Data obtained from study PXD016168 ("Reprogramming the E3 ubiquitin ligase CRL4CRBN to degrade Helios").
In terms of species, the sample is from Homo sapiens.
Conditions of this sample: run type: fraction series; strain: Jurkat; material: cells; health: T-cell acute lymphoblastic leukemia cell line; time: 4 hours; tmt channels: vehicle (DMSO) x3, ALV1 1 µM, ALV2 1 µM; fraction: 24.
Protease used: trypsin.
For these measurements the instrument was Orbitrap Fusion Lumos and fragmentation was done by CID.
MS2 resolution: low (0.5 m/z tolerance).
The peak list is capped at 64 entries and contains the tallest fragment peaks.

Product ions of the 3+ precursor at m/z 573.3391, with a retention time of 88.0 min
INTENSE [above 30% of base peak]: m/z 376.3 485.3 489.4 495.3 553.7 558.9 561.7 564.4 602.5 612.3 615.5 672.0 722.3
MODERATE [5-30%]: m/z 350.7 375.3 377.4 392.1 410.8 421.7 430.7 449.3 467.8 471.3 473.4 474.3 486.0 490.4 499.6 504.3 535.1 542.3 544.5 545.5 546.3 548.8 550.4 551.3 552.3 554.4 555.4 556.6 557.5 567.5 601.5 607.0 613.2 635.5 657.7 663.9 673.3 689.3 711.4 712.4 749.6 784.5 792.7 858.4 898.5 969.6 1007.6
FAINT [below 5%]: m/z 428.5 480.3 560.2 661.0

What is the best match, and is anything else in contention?
[+229.1629]-QNQALNAM[+15.9949]LIK[+229.1629] (near certain, 99%)

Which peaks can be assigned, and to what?
376.3 (y1), 489.4 (y2), 602.5 (y3), 749.6 (y4), 375.3 (y4(2+)), 410.8 (y5(2+)), 467.8 (y6(2+)), 784.5 (b5), 898.5 (b6), 969.6 (b7), 485.3 (b7(2+)), 558.9 (b8(2+)), 615.5 (b9(2+)), 672.0 (b10(2+)), 567.5 (precursor-18(3+)), 377.4 (y1 isotope), 490.4 (y2 isotope)

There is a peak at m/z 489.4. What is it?
m/z: 489.4 | Ion: y2 | Description: the last 2 residues (IK), charge 1+

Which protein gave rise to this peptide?
CDK5 regulatory subunit-associated protein 2 (CDK5RAP2, Q96SN8), residues 1458 to 1468.

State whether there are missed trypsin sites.
The peptide contains none.